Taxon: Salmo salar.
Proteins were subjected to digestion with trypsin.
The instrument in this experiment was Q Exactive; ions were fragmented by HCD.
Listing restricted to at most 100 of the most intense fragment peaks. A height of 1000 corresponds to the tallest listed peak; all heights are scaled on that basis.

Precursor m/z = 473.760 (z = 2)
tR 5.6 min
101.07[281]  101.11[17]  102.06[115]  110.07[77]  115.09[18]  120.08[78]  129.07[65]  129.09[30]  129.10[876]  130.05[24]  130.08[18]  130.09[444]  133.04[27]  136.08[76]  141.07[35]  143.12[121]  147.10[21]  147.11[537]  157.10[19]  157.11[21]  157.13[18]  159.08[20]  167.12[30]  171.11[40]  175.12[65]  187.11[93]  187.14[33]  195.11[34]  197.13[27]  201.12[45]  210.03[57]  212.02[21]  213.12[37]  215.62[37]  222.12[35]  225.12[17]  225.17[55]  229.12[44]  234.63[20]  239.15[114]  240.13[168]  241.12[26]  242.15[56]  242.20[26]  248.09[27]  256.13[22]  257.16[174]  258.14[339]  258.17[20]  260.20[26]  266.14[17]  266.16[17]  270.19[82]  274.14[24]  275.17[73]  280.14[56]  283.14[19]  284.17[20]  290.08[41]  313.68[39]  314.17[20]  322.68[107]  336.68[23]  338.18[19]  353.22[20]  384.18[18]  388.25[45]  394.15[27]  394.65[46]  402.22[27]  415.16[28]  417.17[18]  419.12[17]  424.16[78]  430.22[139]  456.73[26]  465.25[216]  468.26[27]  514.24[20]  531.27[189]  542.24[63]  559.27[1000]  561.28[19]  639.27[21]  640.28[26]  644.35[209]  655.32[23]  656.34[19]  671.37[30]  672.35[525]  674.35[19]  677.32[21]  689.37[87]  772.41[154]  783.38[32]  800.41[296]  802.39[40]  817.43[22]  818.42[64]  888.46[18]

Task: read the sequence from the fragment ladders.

For the precursor at m/z 473.760 in charge state 2+, the neutral mass is 945.505 Da.

With water plus a proton (19.018) as the starting point, the y ladder from the C-terminus reads:
y1 147.11: +128.09 = K
y2 275.17: +128.06 = Q
y3 388.25: +113.08 = L/I
y5 677.32: +289.07 = a gap, perhaps C(+57.02) + E
From the last y ion up to MH+: 269.19 = a gap, perhaps L/I + R

b ladder, read from the N-terminal end, beginning with a proton (1.007):
b2 270.19: +269.18 = a gap, perhaps L/I + R
b3 430.22: +160.03 = C(+57.02)
b4 559.27: +129.05 = E
b5 672.35: +113.08 = L/I
b6 800.41: +128.06 = Q
From the final b ion to the full peptide (MH+, water subtracted): 128.09 = K

So far the sequence reads [269.18]C[Carbamidomethyl]ELQK, with masses in place of the unread parts. L is written for L/I.

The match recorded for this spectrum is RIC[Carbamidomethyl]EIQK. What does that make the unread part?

Gap 269.18 -> RI (269.185)
Calculated mass 945.507 Da; observed 945.505 Da.

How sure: 99%
Fragment assignments: {"101.07": "imm Q", "101.11": "imm K", "102.06": "imm E", "129.10": "y1-H2O", "130.09": "y1-NH3", "133.04": "imm C(cam)", "147.11": "y1", "242.15": "IQ internal", "242.20": "a2", "257.16": "y2-H2O", "258.14": "y2-NH3", "270.19": "b2", "275.17": "y2", "280.14": "b4++", "290.08": "C[Carbamidomethyl]E internal", "336.68": "b5++", "388.25": "y3", "402.22": "a3", "430.22": "b3", "465.25": "prec-NH3++", "531.27": "a4", "542.24": "b4-NH3", "559.27": "b4", "644.35": "a5", "655.32": "b5-NH3", "672.35": "b5", "677.32": "y5", "772.41": "a6", "783.38": "b6-NH3", "800.41": "b6"}